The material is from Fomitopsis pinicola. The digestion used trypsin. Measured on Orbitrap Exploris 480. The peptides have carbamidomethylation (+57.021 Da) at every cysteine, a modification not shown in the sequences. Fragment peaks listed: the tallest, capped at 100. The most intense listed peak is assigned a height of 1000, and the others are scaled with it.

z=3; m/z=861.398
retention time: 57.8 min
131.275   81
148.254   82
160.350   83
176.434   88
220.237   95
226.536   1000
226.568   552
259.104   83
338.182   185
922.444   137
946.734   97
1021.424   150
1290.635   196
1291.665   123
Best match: FHEEIYSDPSSPTGLNQNLDYR (prob. 60%)
Precursor neutral mass: 2581.172 Da
Fragment annotation:
mz,ion
1290.64,y_11
338.18,y_2
1021.42,b_8
922.44,y_7